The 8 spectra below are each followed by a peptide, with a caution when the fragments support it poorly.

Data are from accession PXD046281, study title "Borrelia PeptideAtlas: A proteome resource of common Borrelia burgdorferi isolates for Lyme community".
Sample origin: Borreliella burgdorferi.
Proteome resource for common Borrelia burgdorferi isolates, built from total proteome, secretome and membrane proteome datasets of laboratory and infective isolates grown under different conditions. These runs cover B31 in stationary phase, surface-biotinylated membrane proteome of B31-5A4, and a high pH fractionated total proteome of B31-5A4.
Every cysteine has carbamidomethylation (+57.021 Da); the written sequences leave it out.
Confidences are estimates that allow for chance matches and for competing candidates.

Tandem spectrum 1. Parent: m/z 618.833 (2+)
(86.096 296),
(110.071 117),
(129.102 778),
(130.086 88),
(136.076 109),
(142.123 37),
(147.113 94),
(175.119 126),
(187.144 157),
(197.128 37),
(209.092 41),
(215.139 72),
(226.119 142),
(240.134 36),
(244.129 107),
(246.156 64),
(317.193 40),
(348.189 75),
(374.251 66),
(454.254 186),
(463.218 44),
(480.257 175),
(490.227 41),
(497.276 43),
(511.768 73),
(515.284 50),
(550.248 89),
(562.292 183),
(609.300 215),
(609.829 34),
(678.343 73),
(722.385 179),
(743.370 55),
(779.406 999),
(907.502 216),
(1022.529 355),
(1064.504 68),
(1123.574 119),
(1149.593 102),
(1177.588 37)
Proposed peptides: no confident match

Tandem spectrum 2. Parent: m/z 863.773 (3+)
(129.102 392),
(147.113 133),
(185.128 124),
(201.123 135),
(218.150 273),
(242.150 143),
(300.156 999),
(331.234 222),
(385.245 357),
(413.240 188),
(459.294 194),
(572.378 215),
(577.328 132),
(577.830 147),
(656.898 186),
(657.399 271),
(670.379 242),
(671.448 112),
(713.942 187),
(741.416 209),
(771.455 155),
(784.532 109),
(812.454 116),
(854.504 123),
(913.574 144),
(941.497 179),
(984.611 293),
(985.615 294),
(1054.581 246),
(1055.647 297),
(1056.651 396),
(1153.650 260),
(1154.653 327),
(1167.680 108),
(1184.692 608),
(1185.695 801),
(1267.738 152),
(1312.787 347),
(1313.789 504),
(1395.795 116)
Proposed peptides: none found

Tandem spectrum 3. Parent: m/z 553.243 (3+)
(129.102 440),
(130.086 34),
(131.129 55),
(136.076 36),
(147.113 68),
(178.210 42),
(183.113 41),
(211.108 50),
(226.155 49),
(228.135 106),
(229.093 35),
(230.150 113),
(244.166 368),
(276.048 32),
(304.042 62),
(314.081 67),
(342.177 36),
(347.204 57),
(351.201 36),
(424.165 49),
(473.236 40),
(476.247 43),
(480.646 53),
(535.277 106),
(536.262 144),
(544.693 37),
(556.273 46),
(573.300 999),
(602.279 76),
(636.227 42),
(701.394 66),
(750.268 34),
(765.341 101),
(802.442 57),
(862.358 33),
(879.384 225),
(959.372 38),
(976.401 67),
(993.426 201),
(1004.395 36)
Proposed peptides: unidentified

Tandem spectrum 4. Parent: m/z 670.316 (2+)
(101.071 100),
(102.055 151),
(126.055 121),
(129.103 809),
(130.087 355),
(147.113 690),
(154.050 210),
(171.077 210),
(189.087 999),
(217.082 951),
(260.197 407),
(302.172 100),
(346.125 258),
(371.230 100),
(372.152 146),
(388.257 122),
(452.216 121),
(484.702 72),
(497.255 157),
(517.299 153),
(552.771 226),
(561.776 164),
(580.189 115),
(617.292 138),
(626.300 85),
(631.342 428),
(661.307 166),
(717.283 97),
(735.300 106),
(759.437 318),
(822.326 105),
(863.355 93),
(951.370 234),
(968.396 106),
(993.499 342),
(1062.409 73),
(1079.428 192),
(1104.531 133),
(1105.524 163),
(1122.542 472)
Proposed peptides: none found

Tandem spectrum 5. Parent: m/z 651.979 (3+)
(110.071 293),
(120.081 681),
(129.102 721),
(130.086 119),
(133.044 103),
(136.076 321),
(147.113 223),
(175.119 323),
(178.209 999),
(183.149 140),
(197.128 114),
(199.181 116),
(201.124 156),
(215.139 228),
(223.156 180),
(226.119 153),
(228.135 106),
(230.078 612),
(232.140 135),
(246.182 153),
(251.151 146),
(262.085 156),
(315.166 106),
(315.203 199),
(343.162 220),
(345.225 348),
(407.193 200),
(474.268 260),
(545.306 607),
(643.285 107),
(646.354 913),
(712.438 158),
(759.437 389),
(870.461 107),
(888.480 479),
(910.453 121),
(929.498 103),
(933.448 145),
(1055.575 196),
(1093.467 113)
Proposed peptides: no confident match

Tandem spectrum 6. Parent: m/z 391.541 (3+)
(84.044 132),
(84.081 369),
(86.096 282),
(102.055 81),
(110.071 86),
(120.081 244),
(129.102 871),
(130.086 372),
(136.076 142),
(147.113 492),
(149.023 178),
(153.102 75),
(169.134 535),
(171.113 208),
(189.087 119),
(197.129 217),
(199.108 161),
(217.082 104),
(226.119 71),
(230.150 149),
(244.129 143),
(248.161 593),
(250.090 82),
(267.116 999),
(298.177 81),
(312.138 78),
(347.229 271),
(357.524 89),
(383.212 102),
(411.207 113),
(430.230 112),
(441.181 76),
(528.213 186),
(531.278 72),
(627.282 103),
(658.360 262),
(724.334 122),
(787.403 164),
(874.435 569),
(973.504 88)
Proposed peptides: unidentified

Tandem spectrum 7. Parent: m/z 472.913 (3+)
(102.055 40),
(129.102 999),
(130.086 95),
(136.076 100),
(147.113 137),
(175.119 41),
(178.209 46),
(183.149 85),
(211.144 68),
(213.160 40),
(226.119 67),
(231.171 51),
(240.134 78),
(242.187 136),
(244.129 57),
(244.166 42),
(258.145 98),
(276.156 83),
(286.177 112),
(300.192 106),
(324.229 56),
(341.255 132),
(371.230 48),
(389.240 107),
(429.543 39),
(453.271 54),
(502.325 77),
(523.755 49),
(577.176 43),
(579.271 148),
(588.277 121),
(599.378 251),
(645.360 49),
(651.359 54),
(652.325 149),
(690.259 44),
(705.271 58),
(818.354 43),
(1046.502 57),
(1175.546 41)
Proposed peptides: unidentified

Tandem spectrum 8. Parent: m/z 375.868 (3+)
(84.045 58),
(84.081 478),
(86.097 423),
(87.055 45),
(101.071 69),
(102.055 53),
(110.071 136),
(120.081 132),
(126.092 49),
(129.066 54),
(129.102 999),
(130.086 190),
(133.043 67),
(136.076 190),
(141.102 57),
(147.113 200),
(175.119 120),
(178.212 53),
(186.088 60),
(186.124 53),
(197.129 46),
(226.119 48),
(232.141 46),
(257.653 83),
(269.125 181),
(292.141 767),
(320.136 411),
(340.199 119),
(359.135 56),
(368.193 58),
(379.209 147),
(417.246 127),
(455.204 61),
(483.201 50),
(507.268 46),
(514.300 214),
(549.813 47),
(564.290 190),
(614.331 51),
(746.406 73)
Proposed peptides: not identified